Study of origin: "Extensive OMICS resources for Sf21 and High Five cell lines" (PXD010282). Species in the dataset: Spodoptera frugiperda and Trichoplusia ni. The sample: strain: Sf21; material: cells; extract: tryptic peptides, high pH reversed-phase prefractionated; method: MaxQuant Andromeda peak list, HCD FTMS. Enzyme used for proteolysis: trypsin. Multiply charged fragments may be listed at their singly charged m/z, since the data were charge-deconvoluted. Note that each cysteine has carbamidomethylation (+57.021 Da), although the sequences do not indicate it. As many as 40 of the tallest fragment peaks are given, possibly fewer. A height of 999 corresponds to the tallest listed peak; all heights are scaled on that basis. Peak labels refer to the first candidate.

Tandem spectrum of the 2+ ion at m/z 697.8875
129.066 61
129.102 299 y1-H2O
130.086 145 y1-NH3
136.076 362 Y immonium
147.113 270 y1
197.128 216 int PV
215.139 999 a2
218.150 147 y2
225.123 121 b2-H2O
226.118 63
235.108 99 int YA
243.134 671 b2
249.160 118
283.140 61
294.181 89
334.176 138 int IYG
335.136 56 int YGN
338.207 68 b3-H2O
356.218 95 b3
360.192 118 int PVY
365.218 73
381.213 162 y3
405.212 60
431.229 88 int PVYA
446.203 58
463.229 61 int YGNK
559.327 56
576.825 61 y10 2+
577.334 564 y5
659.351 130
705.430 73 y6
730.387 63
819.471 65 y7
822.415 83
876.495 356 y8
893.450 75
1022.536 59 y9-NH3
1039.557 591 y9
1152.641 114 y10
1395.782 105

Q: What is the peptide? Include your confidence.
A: EIIYGNKPVYAK 99%

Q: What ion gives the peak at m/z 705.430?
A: The peak at m/z 705.430 is assigned to y6, which represents the last 6 residues (KPVYAK), charge 1+.

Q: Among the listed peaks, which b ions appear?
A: b2 and b3.

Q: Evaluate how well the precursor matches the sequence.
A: Referenced to the computed m/z of 697.8876, the error is -0.1 ppm.

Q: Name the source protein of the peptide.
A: Alanine--tRNA ligase (SFRICE_040115, A0A2H1WK48, Spodoptera frugiperda), residues 716 to 727; it is shared, with other genes numbering 1.